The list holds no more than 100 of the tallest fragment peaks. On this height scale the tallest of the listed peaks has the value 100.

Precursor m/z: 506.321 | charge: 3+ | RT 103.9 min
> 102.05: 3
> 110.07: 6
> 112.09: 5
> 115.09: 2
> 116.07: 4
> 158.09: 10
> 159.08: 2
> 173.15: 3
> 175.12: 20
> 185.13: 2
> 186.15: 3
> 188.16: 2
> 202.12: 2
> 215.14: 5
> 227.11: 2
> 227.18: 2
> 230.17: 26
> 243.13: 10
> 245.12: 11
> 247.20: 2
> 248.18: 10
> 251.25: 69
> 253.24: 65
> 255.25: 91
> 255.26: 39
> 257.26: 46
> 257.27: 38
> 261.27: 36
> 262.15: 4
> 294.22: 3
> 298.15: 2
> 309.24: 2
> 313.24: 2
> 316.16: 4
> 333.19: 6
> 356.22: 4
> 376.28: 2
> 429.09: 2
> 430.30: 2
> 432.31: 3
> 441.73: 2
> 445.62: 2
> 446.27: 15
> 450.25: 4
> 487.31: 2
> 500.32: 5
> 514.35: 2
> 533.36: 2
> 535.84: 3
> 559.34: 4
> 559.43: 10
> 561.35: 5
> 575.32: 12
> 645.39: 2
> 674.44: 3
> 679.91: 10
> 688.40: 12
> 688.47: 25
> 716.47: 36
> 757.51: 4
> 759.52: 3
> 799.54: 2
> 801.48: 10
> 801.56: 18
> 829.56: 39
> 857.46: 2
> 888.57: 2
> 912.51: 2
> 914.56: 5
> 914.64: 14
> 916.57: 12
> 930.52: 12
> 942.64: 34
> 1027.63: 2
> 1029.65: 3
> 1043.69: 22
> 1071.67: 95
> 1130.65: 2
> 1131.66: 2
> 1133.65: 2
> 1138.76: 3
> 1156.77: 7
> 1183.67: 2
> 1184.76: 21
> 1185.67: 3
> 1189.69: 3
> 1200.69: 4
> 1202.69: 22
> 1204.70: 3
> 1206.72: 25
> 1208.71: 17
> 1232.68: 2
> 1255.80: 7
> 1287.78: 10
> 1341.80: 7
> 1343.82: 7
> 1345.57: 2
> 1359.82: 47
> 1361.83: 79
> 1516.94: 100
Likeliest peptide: (+229.16)-K(+229.16)ELLELASR [0.99]
Matched intensity: 43%; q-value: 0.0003; From protein: Vigilin (A0A3Q2GMX5); Location: 496-504; Species: Cyprinodon variegatus; Observed mass: 1515.941 Da; Residues whose order the peaks leave open: none
Matched peaks: y1+ = 175.12, y2+ = 262.15, y3+ = 333.19, y4+ = 446.27, y5+ = 575.32, y6+ = 688.40, y7+ = 801.48, y8+ = 930.52, b1++ = 294.22, b2+ = 716.47, b3+ = 829.56, b4+ = 942.64, b5+ = 1071.67, b6+ = 1184.76, b7+ = 1255.80, y1-NH3+ = 158.09, y2-NH3+ = 245.12, y3-NH3+ = 316.16, y8-H2O+ = 912.51, a1+ = 559.43, a2+ = 688.47, a3+ = 801.56, a4+ = 914.64, a5+ = 1043.69, a6+ = 1156.77, parent-H2O+++ = 500.32, parent+ = 1516.94, internal ELL = 356.22, imm E = 102.05, imm R-NH3 = 112.09, whole tag = 230.17

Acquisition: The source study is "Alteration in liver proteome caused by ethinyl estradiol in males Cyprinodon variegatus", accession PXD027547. Source organism: Cyprinodon variegatus. Sample details: run type: fraction series; material: liver; sex: male; TMT mix: 5 ethinyl estradiol 100 ng/L pools and 5 solvent control (DMSO) pools; time: 7 days exposure. The digestion used trypsin. Spectrometer: LTQ Orbitrap Elite.